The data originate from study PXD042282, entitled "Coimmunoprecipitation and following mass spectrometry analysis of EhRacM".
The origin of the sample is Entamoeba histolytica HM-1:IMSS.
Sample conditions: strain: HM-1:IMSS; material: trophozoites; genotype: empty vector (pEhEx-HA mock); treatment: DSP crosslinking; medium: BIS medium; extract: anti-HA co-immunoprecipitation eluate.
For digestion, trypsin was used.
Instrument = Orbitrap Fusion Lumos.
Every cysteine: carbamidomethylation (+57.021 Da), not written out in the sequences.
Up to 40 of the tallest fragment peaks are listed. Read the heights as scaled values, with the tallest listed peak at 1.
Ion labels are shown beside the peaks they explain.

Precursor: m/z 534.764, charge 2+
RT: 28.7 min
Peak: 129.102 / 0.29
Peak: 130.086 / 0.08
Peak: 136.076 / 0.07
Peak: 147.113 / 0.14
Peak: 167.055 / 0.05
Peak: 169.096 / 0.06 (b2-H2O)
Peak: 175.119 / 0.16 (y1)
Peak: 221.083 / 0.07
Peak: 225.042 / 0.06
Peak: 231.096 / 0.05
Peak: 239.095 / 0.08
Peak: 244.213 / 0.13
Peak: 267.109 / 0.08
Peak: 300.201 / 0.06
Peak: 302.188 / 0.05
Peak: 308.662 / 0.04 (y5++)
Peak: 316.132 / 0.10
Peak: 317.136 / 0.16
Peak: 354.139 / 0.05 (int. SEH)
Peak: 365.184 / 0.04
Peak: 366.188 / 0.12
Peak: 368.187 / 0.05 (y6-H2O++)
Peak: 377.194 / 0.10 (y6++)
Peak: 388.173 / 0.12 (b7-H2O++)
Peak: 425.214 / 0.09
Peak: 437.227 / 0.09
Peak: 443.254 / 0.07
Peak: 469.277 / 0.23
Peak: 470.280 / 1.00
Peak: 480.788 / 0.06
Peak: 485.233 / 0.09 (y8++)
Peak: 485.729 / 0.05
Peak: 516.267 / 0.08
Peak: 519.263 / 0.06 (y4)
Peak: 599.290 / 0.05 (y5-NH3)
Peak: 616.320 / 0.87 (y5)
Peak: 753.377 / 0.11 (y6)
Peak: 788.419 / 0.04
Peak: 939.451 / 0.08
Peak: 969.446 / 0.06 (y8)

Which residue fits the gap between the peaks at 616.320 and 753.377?
Between the peaks lies a gap of 137.057, matching histidine (H), for which the residue mass is 137.059.

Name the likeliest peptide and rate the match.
{"VSEHPGWTR": "99%"}

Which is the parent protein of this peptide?
Acetyltransferase, putative (EHI_143110, C4MAJ4), residues 186 to 194 (shared; other genes: 1).

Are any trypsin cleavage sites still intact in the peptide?
No.

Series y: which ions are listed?
y1, y4, y5, y6 and y8.

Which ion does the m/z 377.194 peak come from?
m/z 377.194 corresponds to y6++, i.e. the last 6 residues (HPGWTR), charge 2+.